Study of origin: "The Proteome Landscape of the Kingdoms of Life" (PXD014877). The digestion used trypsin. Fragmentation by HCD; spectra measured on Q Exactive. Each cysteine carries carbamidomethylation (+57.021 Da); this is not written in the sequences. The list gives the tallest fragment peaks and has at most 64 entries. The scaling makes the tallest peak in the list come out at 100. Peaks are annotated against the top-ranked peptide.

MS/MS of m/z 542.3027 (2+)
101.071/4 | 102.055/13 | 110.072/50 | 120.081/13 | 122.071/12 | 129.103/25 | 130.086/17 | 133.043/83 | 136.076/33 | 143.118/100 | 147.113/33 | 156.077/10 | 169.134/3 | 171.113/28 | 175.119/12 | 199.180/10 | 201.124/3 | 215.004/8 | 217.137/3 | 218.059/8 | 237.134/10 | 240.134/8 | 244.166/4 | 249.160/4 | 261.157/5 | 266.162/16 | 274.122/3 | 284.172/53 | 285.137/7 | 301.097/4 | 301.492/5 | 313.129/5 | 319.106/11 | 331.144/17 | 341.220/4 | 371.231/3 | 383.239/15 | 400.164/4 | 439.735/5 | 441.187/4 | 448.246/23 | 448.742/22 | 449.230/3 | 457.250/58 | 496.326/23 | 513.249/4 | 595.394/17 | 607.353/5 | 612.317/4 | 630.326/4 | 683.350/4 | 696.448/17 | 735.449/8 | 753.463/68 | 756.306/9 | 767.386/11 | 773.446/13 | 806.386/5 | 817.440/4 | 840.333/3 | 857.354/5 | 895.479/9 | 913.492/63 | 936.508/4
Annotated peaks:
147.113	y1 +K
284.172	y2 +H
383.239	y3 +V
496.326	y4 +L
595.394	y5 +V
696.448	y6 +T
753.463	y7 +G
913.492	y8 +C
457.250	y8^2
171.113	b2 +GL
331.144	b3 +C
129.103	y1-H2O
130.086	y1-NH3
266.162	y2-H2O
735.449	y7-H2O
895.479	y8-H2O
448.246	y8-H2O^2
448.742	y8-NH3^2
683.350	b7-H2O
143.118	a2
201.124	int TV
218.059	int CG
237.134	int VH
274.122	int LC
301.097	int CGT-H2O
319.106	int CGT
371.231	int GTVL
110.072	imm(H)
133.043	imm(C(cam))
First choice: GLCGTVLVHK (prob. 99%)
Mods: only the fixed ones
Chemical formula: C47H82N14O13S
Error: +0.2 ppm
Explained intensity: 76%
Bonds covered: 8 of 9
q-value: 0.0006
Precursor neutral mass: 1082.591 Da
Order not shown by the fragments: G1-L2